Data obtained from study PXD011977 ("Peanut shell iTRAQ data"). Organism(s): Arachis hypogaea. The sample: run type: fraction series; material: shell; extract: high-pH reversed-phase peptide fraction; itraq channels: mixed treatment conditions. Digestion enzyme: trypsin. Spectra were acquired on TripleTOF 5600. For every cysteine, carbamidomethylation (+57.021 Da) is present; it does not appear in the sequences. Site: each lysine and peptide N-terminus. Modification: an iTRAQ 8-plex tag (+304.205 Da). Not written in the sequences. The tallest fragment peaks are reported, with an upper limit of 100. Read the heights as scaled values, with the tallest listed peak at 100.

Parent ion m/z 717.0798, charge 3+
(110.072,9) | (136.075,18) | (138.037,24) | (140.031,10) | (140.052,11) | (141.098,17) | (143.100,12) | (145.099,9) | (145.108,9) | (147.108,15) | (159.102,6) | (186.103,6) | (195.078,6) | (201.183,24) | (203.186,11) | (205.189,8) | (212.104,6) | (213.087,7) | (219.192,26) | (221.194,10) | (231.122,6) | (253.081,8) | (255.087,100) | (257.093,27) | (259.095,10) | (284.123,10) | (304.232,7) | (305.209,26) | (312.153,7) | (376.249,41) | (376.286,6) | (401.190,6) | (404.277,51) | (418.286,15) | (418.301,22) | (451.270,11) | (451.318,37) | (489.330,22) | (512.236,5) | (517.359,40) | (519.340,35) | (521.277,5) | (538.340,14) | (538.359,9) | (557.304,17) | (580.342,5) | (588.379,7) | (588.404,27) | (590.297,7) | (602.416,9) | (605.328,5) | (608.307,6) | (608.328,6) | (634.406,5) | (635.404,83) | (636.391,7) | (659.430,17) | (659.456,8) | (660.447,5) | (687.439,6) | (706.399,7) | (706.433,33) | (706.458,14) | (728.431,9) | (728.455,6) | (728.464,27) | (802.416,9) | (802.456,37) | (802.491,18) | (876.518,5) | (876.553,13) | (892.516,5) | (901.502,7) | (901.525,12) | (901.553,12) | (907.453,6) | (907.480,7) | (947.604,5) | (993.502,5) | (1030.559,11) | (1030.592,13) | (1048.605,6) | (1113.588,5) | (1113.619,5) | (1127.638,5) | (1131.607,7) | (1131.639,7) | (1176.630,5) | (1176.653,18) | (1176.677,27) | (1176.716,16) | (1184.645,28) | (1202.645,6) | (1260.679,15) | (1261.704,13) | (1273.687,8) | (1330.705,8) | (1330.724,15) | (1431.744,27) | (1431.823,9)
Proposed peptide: ITPADVETAAGIAPSK (99%)
Mods: only the fixed ones | Formula: C81[13C]14H161N23[15N]2O30 | Calculated mass: 2148.2252 Da | Order not shown by the fragments: P3-A4
What each peak is:
635.404 y3
451.318 y1
802.456 b5
519.340 b2
706.433 y4
1184.645 b9-H2O
588.404 a3
305.209 intact tag
418.301 b1
802.491 y5-NH3
1330.724 b11
876.553 y6
901.525 b6
1030.559 b7
284.123 PAD internal
538.359 y2
1273.687 b10
1131.607 b8
687.439 b4
1202.645 b9
1113.619 b8-H2O
512.236 PADVE internal